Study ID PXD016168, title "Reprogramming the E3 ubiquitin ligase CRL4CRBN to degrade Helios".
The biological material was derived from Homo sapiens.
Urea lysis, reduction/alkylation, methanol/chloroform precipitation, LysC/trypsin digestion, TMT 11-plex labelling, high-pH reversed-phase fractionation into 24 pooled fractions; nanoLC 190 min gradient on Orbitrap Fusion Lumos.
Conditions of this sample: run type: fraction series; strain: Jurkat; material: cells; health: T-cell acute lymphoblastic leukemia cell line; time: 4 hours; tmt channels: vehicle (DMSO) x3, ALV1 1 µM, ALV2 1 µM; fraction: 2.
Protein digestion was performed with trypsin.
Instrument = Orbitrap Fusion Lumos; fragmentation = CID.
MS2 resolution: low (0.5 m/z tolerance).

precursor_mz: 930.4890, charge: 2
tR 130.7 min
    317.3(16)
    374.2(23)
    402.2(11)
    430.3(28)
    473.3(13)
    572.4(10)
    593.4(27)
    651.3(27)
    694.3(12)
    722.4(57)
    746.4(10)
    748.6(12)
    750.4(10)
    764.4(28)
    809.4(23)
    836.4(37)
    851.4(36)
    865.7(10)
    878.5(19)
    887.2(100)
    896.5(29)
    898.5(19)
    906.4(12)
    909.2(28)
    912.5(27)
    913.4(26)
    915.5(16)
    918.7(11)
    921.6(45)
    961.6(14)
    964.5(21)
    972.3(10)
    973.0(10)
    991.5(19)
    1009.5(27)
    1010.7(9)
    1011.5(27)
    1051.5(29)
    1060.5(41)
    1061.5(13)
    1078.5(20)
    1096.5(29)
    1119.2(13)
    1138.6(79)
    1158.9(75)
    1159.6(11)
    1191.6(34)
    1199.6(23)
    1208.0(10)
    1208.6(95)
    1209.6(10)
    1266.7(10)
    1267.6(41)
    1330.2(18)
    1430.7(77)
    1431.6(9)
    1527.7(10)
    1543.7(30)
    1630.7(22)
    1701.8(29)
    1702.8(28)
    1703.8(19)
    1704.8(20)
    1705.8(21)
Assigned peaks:
651.3 → y6
764.4 → y7
851.4 → y8
964.5 → y9
1051.5 → y10
1138.6 → y11
1267.6 → y12
1430.7 → y13
1543.7 → y14
317.3 → b1
430.3 → b2
593.4 → b3
722.4 → b4
809.4 → b5
896.5 → b6
1009.5 → b7
1096.5 → b8
1266.7 → b10
1527.7 → b12
746.4 → y7-H2O
878.5 → b6-H2O
991.5 → b7-H2O
1078.5 → b8-H2O
1191.6 → b9-H2O
402.2 → a2
694.3 → a4
921.6 → parent-H2O++
1431.6 → y13 isotope
Likeliest peptide: (tmt)-SIYESSLSIGNFASR, confident, 99%
Elemental formula: C79[13C]4H131N20[15N]O27 | Explained intensity: 48% | Protein match: BEN domain-containing protein 3 (BEND3, Q5T5X7) | Residues: 562-576 | Order taken from the database: N11-F12, A13-R15